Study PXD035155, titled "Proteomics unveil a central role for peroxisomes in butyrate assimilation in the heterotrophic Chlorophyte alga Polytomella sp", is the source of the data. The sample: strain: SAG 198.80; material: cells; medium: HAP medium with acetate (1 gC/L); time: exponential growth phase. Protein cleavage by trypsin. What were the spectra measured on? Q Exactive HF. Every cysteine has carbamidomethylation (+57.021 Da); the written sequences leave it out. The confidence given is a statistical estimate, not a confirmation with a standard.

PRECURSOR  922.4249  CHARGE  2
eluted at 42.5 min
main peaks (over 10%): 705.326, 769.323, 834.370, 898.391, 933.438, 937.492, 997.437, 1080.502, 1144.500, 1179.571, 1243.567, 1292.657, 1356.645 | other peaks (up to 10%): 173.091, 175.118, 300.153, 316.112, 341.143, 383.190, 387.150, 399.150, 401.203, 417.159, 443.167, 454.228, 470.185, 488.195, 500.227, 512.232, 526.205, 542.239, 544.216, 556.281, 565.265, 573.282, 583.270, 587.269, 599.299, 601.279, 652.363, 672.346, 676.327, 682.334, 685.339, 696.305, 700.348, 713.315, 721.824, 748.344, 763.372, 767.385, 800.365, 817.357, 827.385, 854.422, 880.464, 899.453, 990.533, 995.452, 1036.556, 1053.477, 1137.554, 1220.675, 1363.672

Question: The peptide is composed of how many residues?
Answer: Length: 16 residues.

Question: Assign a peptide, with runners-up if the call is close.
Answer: TAEDALVFVEGM(ox)QFDR
Certainty: secure

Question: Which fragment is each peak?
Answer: y1 at 175.118, y4 at 565.265, y6 at 769.323, y8 at 997.437, y9 at 1144.500, y10 at 1243.567, y11 at 1356.645, b2 at 173.091, b4 at 417.159, b5 at 488.195, b6 at 601.279, b7 at 700.348, y6-CH4SO at 705.326, y7-CH4SO at 834.370, y8-CH4SO at 933.438, y9-CH4SO at 1080.502, y10-CH4SO at 1179.571, y11-CH4SO at 1292.657, b4-H2O at 399.150, b5-H2O at 470.185, b6-H2O at 583.270, b7-H2O at 682.334, a6 at 573.282, a7 at 672.346, internal-DAL at 300.153, internal-AED at 316.112, internal-AEDA at 387.150

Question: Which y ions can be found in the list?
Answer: y1, y4, y6, y8, y9, y10 and y11.

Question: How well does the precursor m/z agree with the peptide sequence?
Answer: Referenced to the computed m/z of 922.4302, the error is -5.7 ppm.

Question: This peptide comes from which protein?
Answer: Uncharacterized protein (PPAR00522_LOCUS17685, A0A7S0VJG3, Polytomella parva), residues 217 to 232.